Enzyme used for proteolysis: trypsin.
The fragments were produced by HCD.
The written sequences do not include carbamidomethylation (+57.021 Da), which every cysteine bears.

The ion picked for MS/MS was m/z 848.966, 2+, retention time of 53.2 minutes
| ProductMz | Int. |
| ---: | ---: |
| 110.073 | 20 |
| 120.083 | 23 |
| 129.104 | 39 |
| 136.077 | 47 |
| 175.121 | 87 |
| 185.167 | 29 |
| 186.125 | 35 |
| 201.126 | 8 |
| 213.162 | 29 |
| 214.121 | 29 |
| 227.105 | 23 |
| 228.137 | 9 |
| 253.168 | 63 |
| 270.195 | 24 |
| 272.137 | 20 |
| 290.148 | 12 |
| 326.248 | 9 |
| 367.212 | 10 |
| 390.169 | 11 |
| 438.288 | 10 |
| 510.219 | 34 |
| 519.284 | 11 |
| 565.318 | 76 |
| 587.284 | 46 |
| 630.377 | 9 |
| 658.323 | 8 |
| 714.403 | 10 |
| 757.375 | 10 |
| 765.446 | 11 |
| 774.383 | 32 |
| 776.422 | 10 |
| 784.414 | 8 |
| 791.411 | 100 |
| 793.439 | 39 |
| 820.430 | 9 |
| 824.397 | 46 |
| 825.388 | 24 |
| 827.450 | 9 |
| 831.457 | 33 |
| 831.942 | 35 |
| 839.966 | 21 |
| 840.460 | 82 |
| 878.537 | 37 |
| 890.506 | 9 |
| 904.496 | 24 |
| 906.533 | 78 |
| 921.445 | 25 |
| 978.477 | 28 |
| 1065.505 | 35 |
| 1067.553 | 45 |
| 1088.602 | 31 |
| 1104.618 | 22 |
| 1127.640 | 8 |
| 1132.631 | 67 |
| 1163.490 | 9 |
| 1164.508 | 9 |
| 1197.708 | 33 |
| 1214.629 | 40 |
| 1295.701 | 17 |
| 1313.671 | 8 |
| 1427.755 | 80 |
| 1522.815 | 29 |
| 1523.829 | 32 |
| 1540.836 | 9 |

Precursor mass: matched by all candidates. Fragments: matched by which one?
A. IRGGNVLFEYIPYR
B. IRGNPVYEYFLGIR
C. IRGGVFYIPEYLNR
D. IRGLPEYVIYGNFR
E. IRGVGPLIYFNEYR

Answer: C
Matched b and y fragment ions: 5 for A, 4 for B, 15 for C, 4 for D and 5 for E.

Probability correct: 99%
Labelled peaks: 120.08 immonium F, 136.08 immonium Y, 175.12 y1, 214.12 int(GGV), 227.11 int(PE), 228.14 int(LN), 253.17 b2-NH3, 270.20 b2, 272.14 y2-NH3, 367.21 b4-NH3, 390.17 int(PEY), 565.32 y4, 630.38 b6, 765.45 a7, 774.38 y6-NH3, 776.42 b7-NH3, 791.41 y6, 793.44 b7, 839.97 parent-H2O^2, 840.46 parent-NH3^2, 878.54 a8, 904.50 y7, 906.53 b8, 1067.55 y8, 1132.63 b10, 1214.63 y9, 1295.70 b11, 1313.67 y10, 1427.76 y12, 1522.82 b13, 1523.83 b13 iso1